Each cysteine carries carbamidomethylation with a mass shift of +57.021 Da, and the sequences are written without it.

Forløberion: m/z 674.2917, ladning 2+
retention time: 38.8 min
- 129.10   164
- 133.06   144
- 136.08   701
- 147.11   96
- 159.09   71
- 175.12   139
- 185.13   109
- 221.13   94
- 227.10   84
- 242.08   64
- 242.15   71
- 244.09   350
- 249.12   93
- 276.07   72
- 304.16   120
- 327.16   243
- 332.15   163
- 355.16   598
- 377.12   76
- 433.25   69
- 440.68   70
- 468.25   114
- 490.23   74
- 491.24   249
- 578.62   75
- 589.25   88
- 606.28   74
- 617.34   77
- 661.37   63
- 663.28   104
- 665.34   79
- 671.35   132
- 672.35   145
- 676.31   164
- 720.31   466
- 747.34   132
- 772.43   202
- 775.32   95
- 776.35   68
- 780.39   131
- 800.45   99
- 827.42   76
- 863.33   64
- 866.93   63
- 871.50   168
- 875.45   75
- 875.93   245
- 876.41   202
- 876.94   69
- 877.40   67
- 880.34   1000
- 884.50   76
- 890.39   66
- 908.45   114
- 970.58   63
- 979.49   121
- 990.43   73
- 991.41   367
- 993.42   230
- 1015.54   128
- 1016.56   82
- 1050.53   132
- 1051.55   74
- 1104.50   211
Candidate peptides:
* DQLDEAWADER 90%
Modifications: none
Elemental formula: C56H82N16O23
Calculated mass: 1346.5739 Da
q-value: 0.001
From protein: Tensin-2 (Tns2, Q8CGB6)
Protein positions: 401-411
Species: Mus musculus
Identified fragments: immonium W (159.09), y1 (175.12), b2 (244.09), y2 (304.16), y4 (490.23), y5 (676.31), y6 (747.34), y8 (991.41), y9 (1104.50)

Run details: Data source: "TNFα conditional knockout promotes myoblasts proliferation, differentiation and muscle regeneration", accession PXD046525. The sample analysed here came from Mus musculus. Protein cleavage by trypsin. Fragmentation: HCD; instrument: Orbitrap Exploris 480.